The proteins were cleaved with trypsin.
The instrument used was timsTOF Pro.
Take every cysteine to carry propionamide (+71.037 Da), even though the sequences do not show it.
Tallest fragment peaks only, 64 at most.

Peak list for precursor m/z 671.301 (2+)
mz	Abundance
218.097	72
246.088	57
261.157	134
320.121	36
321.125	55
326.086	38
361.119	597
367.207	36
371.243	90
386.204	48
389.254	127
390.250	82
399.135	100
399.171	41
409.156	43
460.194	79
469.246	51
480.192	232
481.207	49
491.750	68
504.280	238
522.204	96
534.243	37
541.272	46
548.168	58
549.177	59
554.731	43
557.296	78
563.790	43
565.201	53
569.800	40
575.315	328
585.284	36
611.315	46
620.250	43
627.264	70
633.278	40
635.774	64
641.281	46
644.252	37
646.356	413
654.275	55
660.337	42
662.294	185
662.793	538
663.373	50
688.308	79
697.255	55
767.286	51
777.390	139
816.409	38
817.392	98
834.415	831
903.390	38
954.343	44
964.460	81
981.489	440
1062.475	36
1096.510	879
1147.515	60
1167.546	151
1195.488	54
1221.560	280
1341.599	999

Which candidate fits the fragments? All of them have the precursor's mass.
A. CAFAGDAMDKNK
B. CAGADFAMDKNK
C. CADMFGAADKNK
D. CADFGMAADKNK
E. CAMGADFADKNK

Which one? D, CADFGMAADKNK. The number of matched b and y ions is 7 for A, 7 for B, 12 for C, 15 for D and 9 for E.

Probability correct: 0.99
Interpreted peaks: a2 (218.097) | b2 (246.088) | y2 (261.157) | b3 (361.119) | y3-18 (371.243) | AADK internal (386.204) | y3 (389.254) | y4 (504.280) | y5-18 (557.296) | b5 (565.201) | y5 (575.315) | y6 (646.356) | precursor-18(2+) (662.294) | precursor-17(2+) (662.793) | b7 (767.286) | y7 (777.390) | y8-18 (816.409) | y8-17 (817.392) | y8 (834.415) | y9-17 (964.460) | y9 (981.489) | y10 (1096.510) | y11 (1167.546) | b11 (1195.488) | precursor (1341.599)